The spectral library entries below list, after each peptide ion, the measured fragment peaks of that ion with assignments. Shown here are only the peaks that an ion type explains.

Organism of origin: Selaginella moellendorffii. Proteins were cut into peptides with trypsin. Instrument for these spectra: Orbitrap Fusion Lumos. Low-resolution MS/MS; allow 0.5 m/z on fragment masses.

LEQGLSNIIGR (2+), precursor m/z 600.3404
- (232.1, 8) [y2]
- (345.3, 13) [y3]
- (458.6, 9) [y4]
- (479.5, 63) [y9^2]
- (541.3, 19) [b5]
- (572.6, 14) [y5]
- (573.6, 7) [y5 isotope]
- (591.1, 100) [precursor-H2O^2]
- (659.6, 44) [y6]
- (660.6, 17) [y6 isotope]
- (772.7, 11) [y7]
- (829.7, 45) [y8]
- (830.7, 10) [y8 isotope]
- (855.8, 12) [b8]
- (951.7, 6) [b9-NH3]
- (957.8, 28) [y9]
- (958.8, 16) [y9 isotope]
- (968.8, 20) [b9]
- (969.7, 9) [b9 isotope]
Conf.: 99%

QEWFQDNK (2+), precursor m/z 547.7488
- (261.4, 2) [y2]
- (376.3, 5) [y3]
- (427.3, 7) [b3-NH3]
- (428.2, 2) [b3-NH3 isotope]
- (487.3, 2) [y4-NH3]
- (504.4, 8) [y4]
- (505.5, 2) [y4 isotope]
- (539.0, 100) [precursor-H2O^2]
- (574.4, 6) [b4-NH3]
- (575.4, 1) [b4-NH3 isotope]
- (634.5, 2) [y5-NH3]
- (651.5, 10) [y5]
- (817.5, 3) [b6-NH3]
- (834.6, 2) [b6]
- (837.7, 4) [y6]
- (838.6, 2) [y6 isotope]
Conf.: 99%